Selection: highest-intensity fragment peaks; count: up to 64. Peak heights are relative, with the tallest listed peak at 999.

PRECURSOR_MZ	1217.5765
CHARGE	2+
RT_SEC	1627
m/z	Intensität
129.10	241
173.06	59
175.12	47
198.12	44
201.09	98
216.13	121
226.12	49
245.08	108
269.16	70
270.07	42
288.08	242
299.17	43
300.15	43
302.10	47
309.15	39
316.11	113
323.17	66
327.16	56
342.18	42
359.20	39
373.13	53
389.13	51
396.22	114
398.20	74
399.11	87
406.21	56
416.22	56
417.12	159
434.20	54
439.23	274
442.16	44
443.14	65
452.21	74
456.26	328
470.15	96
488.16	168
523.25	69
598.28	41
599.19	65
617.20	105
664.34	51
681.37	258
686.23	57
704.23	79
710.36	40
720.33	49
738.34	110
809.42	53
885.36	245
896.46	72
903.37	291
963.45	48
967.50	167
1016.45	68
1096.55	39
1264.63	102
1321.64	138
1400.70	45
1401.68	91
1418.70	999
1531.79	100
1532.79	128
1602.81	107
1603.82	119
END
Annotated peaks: y1 +R = 175.12, y3 +PS = 359.20, y4 +P = 456.26, y6 +PQ = 681.37, y8 +SQ = 896.46, y9 +A = 967.50, y10 +E = 1096.55, y12 +PA = 1264.63, y13 +G = 1321.64, y14 +P = 1418.70, y15 +L = 1531.79, y16 +A = 1602.81, b2 +DG = 173.06, b3 +D = 288.08, b4 +E = 417.12, b5 +A = 488.16, b6 +E = 617.20, b7 +S = 704.23, b9 +KA = 903.37, b10 +L = 1016.45, y3-NH3 = 342.18, y4-NH3 = 439.23, y6-NH3 = 664.34, y14-H2O = 1400.70, y14-NH3 = 1401.68, b3-H2O = 270.07, b4-H2O = 399.11, b5-H2O = 470.15, b6-H2O = 599.19, b7-H2O = 686.23, b9-H2O = 885.36, a4 = 389.13, int QP-CO = 198.12, int EA = 201.09, int SK = 216.13, int QP = 226.12, int DE = 245.08, int GDE = 302.10, int DEA = 316.11, int PQP = 323.17, int GDEA = 373.13, int PGPAE = 452.21, int PGPAEA = 523.25, y15 M+1 = 1532.79, y16 M+1 = 1603.82
Candidates:
- DGDEAESKALPGPAEASQPQPPSR (prob. 99%)
Modifications: none
Elemental formula: C101H160N30O40
Bonds covered: 18 of 23
Order taken from the database: D1-G2, P13-A14, S17-Q18, P19-Q20, P22-S23

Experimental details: Sample conditions: run type: standard. Fragmentation: HCD. The sample consists of synthetic peptides.